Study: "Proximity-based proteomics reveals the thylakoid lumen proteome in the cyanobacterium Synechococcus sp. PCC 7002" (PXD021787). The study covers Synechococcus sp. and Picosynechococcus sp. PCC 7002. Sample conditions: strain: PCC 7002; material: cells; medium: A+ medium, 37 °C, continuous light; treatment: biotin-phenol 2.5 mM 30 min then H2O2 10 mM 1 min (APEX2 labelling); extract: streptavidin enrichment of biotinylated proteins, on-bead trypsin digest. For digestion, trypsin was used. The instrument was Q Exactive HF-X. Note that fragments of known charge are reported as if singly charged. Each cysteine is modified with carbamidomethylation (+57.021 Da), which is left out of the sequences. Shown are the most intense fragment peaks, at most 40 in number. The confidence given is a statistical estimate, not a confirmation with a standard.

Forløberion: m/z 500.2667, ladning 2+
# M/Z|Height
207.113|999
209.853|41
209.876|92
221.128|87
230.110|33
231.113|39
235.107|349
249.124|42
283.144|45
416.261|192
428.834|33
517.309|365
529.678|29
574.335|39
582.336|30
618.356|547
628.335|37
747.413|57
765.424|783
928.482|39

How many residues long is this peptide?
A total of 9 residues.

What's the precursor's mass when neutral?
998.519 Da; that is (m/z − 1.00728) times 2.

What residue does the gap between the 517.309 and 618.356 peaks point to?
They sit 101.047 apart, and that matches threonine (T) (residue mass 101.048).

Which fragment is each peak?
207.113: a_2, 221.128: int. FT-CO, 231.113: int. FT-H2O, 235.107: b_2, 249.124: int. FT, 416.261: y_4, 517.309: y_5, 618.356: y_6, 747.413: y_7-H2O, 765.424: y_7, 928.482: y_8

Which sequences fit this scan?
AYFTTGALR
Estimated probability: 99%

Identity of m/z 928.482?
m/z 928.482 is labelled y_8, which refers to the last 8 residues (YFTTGALR), charge 1+.

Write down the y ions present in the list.
y4, y5, y6, y7 and y8.